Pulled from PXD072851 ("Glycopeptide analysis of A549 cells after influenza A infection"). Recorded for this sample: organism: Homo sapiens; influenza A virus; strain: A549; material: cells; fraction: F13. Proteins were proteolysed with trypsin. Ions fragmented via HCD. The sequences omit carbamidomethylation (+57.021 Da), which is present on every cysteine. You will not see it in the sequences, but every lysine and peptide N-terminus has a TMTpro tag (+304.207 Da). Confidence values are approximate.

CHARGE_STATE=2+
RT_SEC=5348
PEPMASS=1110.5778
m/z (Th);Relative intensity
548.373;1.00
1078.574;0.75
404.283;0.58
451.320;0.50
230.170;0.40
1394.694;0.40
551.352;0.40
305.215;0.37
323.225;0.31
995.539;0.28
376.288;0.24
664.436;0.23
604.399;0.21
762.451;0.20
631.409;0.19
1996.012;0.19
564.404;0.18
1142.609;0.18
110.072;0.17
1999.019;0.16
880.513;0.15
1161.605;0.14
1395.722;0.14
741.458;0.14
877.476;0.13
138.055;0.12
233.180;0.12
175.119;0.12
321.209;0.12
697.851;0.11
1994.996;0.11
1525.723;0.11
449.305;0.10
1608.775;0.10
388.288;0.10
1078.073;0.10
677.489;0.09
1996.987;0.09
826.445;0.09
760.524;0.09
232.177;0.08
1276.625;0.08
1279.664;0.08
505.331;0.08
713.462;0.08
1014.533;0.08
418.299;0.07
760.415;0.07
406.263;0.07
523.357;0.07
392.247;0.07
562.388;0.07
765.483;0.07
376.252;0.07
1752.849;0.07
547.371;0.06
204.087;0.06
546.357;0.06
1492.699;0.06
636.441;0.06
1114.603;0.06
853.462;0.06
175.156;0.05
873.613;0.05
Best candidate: VFITDDFHDMM[Oxidation]PK, probability 0.75; VFITDDFHDM[Oxidation]MPK, probability 0.15
The peaks do not settle the modification site.
Protein: Endoplasmin (HSP90B1, P14625) | Observed mass: 2219.141 Da
Ions assigned for the first candidate:
y_2+ 548.373
p-CH4SO++ 1078.574
b_1+ 404.283
y_1+ 451.320
b_9+ 1394.694
b_2+ 551.352
intact tag 305.215
b_6+ 995.539
a_1+ 376.288
b_3+ 664.436
y_4-CH4SO+ 762.451
y_3-CH4SO+ 631.409
b_7+ 1142.609
imm. H 110.072
b_5+ 880.513
y_7-CH4SO+ 1161.605
y_5-CH4SO+ 877.476
b_9++ 697.851
b_10+ 1525.723
b_11-CH4SO+ 1608.775
y_4+ 826.445
y_8-CH4SO+ 1276.625
b_8+ 1279.664
y_6-CH4SO+ 1014.533
a_2+ 523.357
b_4+ 765.483
y_12-CH4SO+ 1752.849
y_10-CH4SO+ 1492.699
a_3+ 636.441